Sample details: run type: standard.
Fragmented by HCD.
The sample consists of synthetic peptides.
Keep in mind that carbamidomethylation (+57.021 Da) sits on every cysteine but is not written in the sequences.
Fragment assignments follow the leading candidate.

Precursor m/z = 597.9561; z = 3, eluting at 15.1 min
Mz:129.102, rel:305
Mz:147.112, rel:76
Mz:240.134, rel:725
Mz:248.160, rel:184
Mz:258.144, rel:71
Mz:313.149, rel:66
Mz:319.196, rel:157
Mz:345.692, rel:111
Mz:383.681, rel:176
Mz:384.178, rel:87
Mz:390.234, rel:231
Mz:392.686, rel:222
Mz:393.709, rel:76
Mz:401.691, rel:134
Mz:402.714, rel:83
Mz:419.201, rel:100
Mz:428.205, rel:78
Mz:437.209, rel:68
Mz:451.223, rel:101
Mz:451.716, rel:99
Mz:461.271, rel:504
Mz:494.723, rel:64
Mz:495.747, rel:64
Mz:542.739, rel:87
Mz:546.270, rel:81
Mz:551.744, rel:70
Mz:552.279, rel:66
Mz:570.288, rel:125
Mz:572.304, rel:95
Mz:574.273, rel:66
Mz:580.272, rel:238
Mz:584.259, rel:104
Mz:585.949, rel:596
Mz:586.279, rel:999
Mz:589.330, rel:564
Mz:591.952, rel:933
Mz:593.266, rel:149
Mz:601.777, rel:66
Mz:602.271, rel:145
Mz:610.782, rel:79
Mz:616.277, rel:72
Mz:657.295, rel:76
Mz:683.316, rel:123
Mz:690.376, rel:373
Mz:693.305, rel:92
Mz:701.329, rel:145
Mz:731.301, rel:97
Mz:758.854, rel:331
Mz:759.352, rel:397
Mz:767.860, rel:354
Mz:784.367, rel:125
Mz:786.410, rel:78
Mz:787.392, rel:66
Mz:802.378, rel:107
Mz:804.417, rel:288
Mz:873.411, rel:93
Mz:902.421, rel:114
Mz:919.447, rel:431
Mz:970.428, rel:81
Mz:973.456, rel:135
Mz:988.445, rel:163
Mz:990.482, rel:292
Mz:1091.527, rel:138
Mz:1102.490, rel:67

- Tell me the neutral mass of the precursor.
  The neutral mass is 1790.846 Da, from (m/z − 1.00728) × 3.

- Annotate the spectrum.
  147.112 y1 +K
248.160 y2 +T
319.196 y3 +A
390.234 y4 +A
461.271 y5 +A
589.330 y6 +Q
690.376 y7 +T
345.692 y7 2+
804.417 y8 +N
402.714 y8 2+
919.447 y9 +D
990.482 y10 +A
495.747 y10 2+
1091.527 y11 +T
546.270 y11 2+
767.860 y15 2+
258.144 b2 +EK
570.288 b5 +PSQ
701.329 b6 +M
802.378 b7 +T
401.691 b7 2+
873.411 b8 +A
437.209 b8 2+
988.445 b9 +D
494.723 b9 2+
1102.490 b10 +N
551.744 b10 2+
602.271 b11 2+ +T
129.102 y1-H2O
572.304 y6-NH3
786.410 y8-H2O
787.392 y8-NH3
393.709 y8-H2O 2+
902.421 y9-NH3
451.223 y9-H2O 2+
451.716 y9-NH3 2+
973.456 y10-NH3
758.854 y15-H2O 2+
759.352 y15-NH3 2+
240.134 b2-H2O
552.279 b5-H2O
683.316 b6-H2O
784.367 b7-H2O
392.686 b7-H2O 2+
428.205 b8-H2O 2+
970.428 b9-H2O
542.739 b10-H2O 2+
593.266 b11-H2O 2+
657.295 b12-H2O 2+
693.305 b13-NH3 2+
591.952 prec-H2O 3+
313.149 int. PSQ
616.277 int. PSQMTA

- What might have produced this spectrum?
  #1 EKPSQMTADNTQAAATK | 0.99

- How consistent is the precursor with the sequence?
  We calculate m/z 597.9562, so the error is -0.2 ppm.

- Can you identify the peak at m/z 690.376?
  For m/z 690.376, the assignment is y7: the last 7 residues (TQAAATK), charge 1+.

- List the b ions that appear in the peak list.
  b2, b5, b6, b7, b8, b9, b10 and b11.

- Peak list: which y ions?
  y1, y2, y3, y4, y5, y6, y7, y8, y9, y10, y11 and y15.